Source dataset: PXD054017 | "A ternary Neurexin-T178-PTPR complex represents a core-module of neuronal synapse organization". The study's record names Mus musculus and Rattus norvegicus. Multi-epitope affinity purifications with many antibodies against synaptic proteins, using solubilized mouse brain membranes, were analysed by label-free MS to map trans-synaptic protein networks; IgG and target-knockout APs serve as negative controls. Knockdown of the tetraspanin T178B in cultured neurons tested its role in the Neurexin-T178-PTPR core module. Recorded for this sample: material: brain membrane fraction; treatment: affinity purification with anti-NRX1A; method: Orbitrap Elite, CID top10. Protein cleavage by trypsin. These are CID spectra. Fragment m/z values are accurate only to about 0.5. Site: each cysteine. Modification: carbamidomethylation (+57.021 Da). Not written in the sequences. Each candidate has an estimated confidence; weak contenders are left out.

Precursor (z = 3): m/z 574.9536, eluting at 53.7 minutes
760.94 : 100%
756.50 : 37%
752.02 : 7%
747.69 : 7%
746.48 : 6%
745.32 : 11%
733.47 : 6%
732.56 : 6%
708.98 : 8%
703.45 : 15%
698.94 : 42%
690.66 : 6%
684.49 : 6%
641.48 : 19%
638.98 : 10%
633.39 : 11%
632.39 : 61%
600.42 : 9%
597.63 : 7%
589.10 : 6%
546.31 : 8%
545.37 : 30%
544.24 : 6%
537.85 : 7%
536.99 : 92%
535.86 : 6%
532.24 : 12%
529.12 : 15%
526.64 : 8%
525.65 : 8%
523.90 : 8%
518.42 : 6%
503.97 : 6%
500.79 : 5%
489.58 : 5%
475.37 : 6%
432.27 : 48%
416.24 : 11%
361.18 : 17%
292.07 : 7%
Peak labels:
361.18: y3
432.27: y4
545.37: y5
632.39: y6
745.32: y7
503.97: y9^2
641.48: y11^2
698.94: y12^2
756.50: y13^2
536.99: y14^3
633.39: y6 iso1
746.48: y7 iso1
Proposed sequence: NPDDFKTCISLAVSR (confidence 0.99)
Formula: C73H119N21O25S
Mass error: -1.0 ppm
Explained intensity: 55%
Cleavages seen: 10 of 14
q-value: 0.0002
Protein: AP-2 complex subunit alpha-1 (Ap2a1, P17426)
Residues: 218-232
Protein's organism: Mus musculus
Observed mass: 1721.839 Da
Order not shown by the fragments: F5-K6, T7-C8, V13-R15